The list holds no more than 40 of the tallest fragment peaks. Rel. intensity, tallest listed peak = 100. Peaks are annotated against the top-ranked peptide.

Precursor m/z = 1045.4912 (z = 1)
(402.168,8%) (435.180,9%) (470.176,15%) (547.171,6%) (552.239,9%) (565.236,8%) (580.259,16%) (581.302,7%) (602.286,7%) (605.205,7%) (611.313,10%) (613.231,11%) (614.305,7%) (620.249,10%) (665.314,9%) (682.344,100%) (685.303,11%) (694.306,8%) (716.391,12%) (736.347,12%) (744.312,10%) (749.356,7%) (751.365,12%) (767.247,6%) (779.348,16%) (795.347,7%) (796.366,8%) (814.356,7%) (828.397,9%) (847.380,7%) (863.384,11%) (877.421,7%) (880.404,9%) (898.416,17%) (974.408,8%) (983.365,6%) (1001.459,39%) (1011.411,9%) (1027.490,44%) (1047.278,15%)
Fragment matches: 682.344 -> y6+, 1027.490 -> parent-H2O+, 779.348 -> b7+, 751.365 -> a7+, 863.384 -> b8-NH3+, 611.313 -> y5+, 665.314 -> y6-NH3+, 880.404 -> b8+, 435.180 -> b4+
Peptide: TFDASRTTF (0.98)
Molecular formula: C46H68N12O16; Calculated monoisotopic mass: 1044.4876 Da; Mass error: -3.5 ppm; Explained intensity: 41%; Backbone bonds with an ion: 4 of 8; From protein: Protein numb homolog (NUMB, P49757); Residues the ladder does not order: T1-D3, S5-T7

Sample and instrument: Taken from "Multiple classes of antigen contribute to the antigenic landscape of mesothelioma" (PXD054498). The sample is from Homo sapiens. Sample details: material: pleural effusion cells; clinical group: epithelioid malignant pleural mesothelioma; extract: HLA class I peptides (W6/32 immunoprecipitation). Digestion: none; peptides measured without protease treatment. Spectra from Bruker Daltonics timsTOF series.